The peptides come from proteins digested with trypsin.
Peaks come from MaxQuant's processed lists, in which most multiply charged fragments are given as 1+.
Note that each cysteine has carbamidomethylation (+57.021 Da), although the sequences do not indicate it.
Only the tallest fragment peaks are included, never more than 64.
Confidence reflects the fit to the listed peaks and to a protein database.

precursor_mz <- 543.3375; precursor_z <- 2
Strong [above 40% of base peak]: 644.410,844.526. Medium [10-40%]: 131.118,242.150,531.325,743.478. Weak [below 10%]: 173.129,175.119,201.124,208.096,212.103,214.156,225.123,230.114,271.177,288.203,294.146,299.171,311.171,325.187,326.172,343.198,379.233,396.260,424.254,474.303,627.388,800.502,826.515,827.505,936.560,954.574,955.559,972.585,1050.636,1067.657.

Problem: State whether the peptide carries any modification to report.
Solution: No.

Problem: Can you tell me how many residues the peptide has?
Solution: It contains 10 residues.

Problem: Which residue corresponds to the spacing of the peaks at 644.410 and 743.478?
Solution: The separation is 99.068, consistent with valine (V) at residue mass 99.068.

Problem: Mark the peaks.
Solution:
173.13	int TV-CO
175.12	y1+
201.12	int TV
212.10	int QT-H2O
214.16	a2+
225.12	b2-NH3+
230.11	int QT
242.15	b2+
271.18	y2-NH3+
288.20	y2+
325.19	b3-H2O+
326.17	b3-NH3+
343.20	b3+
424.25	b4-H2O+
474.30	y4+
531.33	y5+
627.39	y6-NH3+
644.41	y6+
743.48	y7+
826.52	y8-H2O+
827.51	y8-NH3+
844.53	y8+
954.57	y9-H2O+
955.56	y9-NH3+
972.59	y9+

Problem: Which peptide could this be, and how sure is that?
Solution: LQTVLGSVLR, confident

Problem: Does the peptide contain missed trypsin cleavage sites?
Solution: No site was missed.

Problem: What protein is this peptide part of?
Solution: Phospholipase ABHD3 (LOC113500942, A0A7E5WAF7, Trichoplusia ni), residues 72 to 81.

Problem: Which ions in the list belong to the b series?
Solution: b2 and b3.

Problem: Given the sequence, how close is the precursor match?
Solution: The expected m/z is 543.3375, making the error 0.0 ppm.